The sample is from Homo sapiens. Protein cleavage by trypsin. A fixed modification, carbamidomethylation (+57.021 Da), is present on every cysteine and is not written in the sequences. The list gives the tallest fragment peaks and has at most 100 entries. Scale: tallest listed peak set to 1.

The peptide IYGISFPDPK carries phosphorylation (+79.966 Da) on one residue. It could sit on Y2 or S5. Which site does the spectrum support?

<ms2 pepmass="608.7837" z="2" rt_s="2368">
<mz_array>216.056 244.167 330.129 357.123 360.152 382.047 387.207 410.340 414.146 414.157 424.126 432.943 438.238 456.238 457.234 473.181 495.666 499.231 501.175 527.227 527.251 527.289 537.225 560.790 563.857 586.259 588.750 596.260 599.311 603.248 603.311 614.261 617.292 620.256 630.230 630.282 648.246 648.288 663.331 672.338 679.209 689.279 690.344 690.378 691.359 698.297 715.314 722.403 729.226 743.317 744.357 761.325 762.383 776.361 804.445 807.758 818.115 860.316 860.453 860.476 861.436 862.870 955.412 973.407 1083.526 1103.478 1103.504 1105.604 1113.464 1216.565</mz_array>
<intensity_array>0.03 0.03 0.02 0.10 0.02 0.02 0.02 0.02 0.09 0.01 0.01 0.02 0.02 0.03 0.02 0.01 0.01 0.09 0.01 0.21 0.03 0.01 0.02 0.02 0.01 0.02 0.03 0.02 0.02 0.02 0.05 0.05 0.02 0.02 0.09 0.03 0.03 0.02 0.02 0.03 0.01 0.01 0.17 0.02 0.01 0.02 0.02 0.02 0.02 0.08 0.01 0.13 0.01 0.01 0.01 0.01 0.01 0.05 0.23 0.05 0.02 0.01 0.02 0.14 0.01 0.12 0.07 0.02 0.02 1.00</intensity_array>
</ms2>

The site is Y2, that is, IY(ph)GISFPDPK. Ion(s) b4 at 527.227, y6 at 690.344 and y8 at 860.453: match for Y2, no match for S5.

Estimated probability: 99%
Ion assignments:
244.167: y2
456.238: y4
603.311: y5
690.344: y6
860.453: y8
1103.478: y9
357.123: b2
414.146: b3
527.227: b4
614.261: b5
761.325: b6
973.407: b8
438.238: y4-H2O
672.338: y6-H2O
743.317: b6-H2O
955.412: b8-H2O
499.231: a4
1216.565: parent
501.175: int. Y(ph)GIS